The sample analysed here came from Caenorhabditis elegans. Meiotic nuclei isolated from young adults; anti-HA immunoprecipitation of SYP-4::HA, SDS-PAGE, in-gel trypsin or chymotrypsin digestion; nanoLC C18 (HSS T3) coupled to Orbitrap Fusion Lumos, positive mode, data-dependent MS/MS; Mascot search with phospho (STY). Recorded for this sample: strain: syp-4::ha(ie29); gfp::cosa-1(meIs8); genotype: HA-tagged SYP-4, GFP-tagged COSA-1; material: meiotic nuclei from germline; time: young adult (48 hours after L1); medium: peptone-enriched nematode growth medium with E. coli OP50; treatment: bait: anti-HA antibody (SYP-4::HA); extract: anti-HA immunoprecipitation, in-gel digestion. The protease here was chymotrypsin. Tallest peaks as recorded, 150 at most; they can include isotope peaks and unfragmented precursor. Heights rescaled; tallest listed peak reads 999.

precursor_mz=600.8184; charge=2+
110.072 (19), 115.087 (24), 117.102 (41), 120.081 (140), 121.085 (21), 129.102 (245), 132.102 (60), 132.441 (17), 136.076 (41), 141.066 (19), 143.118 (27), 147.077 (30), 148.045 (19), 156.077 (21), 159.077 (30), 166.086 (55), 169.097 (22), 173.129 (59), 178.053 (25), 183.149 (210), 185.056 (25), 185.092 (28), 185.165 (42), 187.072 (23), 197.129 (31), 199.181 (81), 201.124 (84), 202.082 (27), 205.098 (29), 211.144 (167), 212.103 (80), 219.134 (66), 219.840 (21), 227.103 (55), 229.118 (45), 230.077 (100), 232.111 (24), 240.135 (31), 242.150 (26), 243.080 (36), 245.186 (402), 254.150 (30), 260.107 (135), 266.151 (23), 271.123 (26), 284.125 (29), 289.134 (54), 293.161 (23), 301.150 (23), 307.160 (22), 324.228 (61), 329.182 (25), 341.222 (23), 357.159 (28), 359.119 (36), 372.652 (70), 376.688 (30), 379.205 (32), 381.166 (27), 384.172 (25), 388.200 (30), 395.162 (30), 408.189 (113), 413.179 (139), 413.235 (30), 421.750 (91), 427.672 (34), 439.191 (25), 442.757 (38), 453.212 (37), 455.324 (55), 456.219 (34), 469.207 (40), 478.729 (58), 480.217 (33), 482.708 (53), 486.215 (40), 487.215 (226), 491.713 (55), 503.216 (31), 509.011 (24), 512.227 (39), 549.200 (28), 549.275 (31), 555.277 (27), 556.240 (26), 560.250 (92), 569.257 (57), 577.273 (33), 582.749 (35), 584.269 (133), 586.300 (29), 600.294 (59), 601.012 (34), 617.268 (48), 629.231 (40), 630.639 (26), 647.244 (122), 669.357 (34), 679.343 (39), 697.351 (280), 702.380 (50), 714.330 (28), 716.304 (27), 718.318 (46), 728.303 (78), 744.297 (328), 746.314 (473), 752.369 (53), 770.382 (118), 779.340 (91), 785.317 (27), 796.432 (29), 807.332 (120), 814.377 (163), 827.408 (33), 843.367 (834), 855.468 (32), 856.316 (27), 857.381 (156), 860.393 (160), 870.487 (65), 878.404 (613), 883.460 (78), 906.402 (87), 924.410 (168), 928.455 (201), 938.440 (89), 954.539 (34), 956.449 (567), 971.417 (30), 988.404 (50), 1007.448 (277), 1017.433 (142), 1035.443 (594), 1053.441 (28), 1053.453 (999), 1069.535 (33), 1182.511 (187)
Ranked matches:
  VC[Carbamidomethyl]KGDGEPIIL (very strong, 99%)
Modifications: carbamidomethylation on C2
Theoretical neutral mass: 1199.6220 Da
Mass error: +0.2 ppm
Explained intensity: 28%
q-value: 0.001
Interpreted peaks: 132.10 y1, 230.08 internal-GDG, 232.11 a2, 245.19 y2, 260.11 b2, 284.13 internal-GEP, 301.15 internal-KGD, 324.23 internal-PII, 359.12 internal-GDGE, 388.20 b3, 413.18 b8-H2O^2+, 455.32 y4, 478.73 b9^2+, 560.25 b5, 617.27 b6, 718.32 a7, 728.30 b7-H2O, 746.31 b7, 843.37 b8, 928.46 a9, 938.44 b9-H2O, 956.45 b9, 1069.54 b10